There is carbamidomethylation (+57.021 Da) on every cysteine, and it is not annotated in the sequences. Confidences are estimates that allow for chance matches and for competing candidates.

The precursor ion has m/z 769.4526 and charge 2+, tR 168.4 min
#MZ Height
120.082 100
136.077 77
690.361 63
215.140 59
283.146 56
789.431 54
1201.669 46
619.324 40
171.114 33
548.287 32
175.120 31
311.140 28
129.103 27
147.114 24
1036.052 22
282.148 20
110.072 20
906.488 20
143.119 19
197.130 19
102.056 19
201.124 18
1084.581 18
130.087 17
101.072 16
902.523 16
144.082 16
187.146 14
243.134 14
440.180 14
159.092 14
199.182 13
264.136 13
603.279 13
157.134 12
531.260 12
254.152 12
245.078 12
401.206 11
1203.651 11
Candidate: FYEVLDTAIILLK [90%]
Modified residues: none
Formula: C75H120N14O20
Explained intensity: 35%
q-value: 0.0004
Protein match: Elongation of fatty acids protein (CAALFM_C305280CA, Q5AN96)
Protein positions: 198-210
Protein's organism: Candida albicans
Observed mass: 1536.891 Da
Order not fixed by the main ion series: F1-Y2, V4-L12
Ion assignments: 120.08 immonium F, 136.08 immonium Y, 283.15 a2, 311.14 b2, 129.10 y1-H2O, 147.11 y1, 102.06 immonium E, 130.09 y1-NH3, 440.18 b3, 401.21 int. LDTA

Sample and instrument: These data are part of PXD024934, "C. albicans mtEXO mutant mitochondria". Species of origin: Candida albicans. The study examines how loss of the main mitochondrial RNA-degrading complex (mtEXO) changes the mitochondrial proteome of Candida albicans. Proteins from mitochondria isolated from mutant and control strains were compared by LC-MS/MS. Conditions of this sample: material: isolated mitochondria; extract: FASP trypsin digest. Proteins were proteolysed with trypsin. Instrument used: LTQ Orbitrap Elite. Fragmentation used: HCD.